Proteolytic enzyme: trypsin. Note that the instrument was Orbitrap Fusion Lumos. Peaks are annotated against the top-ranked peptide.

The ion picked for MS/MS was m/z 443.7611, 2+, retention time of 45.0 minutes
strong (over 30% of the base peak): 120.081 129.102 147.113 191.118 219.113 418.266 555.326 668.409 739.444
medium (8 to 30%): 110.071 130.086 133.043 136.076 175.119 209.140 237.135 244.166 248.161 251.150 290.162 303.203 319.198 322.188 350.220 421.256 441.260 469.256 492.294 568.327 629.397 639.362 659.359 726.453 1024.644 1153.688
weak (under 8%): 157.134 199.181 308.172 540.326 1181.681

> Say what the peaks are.
147.113 = y1 +K, 248.161 = y2 +T, 319.198 = y3 +A, 418.266 = y4 +V, 555.326 = y5 +H, 668.409 = y6 +L, 739.444 = y7 +A, 219.113 = b2 +FA, 469.256 = b4 +LH, 568.327 = b5 +V, 639.362 = b6 +A, 129.102 = y1-H2O, 130.086 = y1-NH3, 191.118 = a2, 441.260 = a4, 540.326 = a5, 209.140 = int(HV-CO), 237.135 = int(HV), 251.150 = int(LH), 308.172 = int(HVA), 322.188 = int(ALH), 350.220 = int(LHV), 421.256 = int(ALHV), 110.071 = immonium H, 120.081 = immonium F

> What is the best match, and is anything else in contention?
- FALHVATK 99%